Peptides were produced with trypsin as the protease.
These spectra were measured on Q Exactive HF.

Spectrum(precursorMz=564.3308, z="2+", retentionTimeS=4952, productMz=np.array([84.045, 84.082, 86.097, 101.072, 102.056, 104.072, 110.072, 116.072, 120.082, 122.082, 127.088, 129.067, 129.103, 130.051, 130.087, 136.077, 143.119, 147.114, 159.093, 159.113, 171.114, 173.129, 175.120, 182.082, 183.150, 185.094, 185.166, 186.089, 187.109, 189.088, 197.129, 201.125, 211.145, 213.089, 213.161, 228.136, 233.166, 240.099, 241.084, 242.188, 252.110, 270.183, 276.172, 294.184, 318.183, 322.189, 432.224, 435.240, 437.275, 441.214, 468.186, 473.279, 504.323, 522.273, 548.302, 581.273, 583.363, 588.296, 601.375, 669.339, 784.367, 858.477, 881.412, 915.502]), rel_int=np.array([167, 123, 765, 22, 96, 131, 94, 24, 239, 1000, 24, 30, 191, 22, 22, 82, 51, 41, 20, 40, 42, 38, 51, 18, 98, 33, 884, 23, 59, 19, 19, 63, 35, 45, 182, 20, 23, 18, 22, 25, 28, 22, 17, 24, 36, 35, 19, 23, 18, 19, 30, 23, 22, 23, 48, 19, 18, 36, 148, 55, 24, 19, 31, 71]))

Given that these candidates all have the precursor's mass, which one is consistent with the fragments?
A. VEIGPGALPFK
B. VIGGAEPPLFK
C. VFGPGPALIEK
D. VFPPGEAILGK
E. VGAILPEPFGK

B, i.e. VIGGAEPPLFK.

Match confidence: very strong
Ions assigned:
| m/z | ion |
|---|---|
| 84.045 | E-H2O immonium |
| 84.082 | K-NH3 immonium |
| 86.097 | L/I immonium |
| 101.072 | GA-CO internal |
| 102.056 | E immonium |
| 120.082 | F immonium |
| 129.067 | GA internal |
| 129.103 | y1-H2O |
| 130.087 | y1-NH3 |
| 143.119 | IG-CO internal |
| 147.114 | y1 |
| 171.114 | IG internal |
| 183.150 | PL-CO internal |
| 185.166 | a2 |
| 186.089 | GGA internal |
| 211.145 | PL internal |
| 213.161 | b2 |
| 228.136 | IGG internal |
| 242.188 | a3 |
| 270.183 | b3 |
| 276.172 | y2-H2O |
| 294.184 | y2 |
| 504.323 | y4 |
| 601.375 | y5 |
| 858.477 | y8 |
| 915.502 | y9 |